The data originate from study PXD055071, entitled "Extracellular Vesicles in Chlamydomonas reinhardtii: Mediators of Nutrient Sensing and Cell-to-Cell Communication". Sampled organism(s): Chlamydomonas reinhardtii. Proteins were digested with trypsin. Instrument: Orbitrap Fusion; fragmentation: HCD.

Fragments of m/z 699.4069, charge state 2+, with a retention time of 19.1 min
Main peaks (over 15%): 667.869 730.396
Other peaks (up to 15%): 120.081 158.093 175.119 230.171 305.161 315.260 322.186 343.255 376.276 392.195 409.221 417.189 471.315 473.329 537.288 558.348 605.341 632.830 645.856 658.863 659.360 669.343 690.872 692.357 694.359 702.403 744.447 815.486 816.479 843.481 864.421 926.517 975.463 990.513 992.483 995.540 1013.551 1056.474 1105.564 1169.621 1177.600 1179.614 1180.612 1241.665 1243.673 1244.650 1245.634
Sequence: [TMT6plex]-SFTELSQK[TMT6plex]
Certainty: fair, 65%
Close rivals: n/a
Measured neutral mass: 1396.799 Da
What each peak is: y(1) at 376.276, b(4) at 694.359, y(5)-18 at 815.486, y(5)-17 at 816.479, imm. F at 120.081, tag ion at 230.171